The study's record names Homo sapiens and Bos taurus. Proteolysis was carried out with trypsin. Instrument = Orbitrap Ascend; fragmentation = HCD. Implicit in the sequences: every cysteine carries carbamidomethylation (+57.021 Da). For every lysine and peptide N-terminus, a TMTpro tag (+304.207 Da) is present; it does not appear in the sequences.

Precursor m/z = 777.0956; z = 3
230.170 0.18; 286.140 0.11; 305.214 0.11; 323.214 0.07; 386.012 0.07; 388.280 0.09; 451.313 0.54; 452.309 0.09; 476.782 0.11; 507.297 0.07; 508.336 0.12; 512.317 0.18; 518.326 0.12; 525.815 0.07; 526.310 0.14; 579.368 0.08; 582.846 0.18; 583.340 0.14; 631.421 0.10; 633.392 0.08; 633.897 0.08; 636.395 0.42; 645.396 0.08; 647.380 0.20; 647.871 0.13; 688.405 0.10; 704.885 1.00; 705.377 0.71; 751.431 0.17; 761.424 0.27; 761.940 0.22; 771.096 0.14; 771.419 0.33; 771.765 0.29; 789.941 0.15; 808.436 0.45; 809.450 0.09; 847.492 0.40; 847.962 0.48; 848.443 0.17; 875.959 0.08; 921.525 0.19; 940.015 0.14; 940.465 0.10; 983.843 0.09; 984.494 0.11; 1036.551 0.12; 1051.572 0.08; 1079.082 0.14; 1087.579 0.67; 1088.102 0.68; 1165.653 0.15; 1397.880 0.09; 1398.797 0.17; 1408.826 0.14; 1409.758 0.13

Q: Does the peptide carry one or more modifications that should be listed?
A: No.

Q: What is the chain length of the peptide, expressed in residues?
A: 15 residues long.

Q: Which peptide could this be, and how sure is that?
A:
#1 RYTLNVLEDLGDGQK (prob. 99%)

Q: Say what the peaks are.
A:
704.885: b9++
451.313: y1
808.436: y5
636.395: y3
771.419: prec-NH3+++
761.424: b10++
647.380: b8++
921.525: y6
582.846: b7++
751.431: y4
789.941: b11++
771.096: prec-H2O+++
526.310: b6++
940.015: b14++
1036.551: y7
305.214: tag ion
476.782: b5++
286.140: int DLG
875.959: b13++
579.368: y2

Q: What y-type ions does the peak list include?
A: y1, y2, y3, y4, y5, y6 and y7.